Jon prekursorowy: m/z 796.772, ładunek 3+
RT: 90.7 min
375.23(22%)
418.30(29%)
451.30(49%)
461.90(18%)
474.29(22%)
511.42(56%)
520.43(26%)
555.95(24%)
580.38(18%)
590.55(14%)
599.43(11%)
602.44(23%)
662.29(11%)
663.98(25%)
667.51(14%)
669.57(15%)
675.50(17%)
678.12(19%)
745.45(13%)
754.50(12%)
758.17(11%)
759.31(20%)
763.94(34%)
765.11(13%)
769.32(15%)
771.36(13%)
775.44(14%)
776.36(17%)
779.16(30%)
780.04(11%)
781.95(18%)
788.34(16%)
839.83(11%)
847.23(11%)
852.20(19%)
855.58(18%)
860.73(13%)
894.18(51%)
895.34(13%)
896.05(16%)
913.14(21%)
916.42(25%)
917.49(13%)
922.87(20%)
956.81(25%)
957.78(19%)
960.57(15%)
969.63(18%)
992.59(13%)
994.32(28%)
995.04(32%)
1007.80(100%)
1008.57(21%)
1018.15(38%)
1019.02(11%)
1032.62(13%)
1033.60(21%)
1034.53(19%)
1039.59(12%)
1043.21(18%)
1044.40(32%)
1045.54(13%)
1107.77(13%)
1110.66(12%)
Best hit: [TMTpro]-LPGPLGTVASFQQWQVAER, probability 0.99
Calculated mass: 2387.2922 Da
Explained intensity: 37%
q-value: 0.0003
Protein: Protein mono-ADP-ribosyltransferase PARP10 (PARP10, Q53GL7)
Position in protein: 210-228
Species: Homo sapiens
Measured neutral mass: 2387.294 Da
Identified fragments:
375.23 y3 +AER
474.29 y4 +V
602.44 y5 +Q
788.34 y6 +W
916.42 y7 +Q
1044.40 y8 +Q
675.50 y11++ +ASF
775.44 y13++ +TV
860.73 y15++ +LG
418.30 b1 +[TMTpro]-L
1039.59 b8
1110.66 b9 +A
555.95 b9++
599.43 b10++ +S
894.18 b14++
1007.80 b16++ +QV
1043.21 b17++ +A
1107.77 b18++ +E
771.36 y6-NH3
754.50 a5
917.49 y7 isotope
1045.54 y8 isotope

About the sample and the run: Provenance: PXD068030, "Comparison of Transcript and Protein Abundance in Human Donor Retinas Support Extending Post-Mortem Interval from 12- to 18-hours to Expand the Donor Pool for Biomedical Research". Origin (species): Homo sapiens. The sample: material: retina (macular punch inferior to fovea); mixed in multiplex: post-mortem interval 12 h and 18 h, 7 donors; fraction: high pH fraction 32% acetonitrile. Cleavage enzyme: trypsin. Setup: Orbitrap Eclipse, CID. MS2 resolution: low (0.5 m/z tolerance).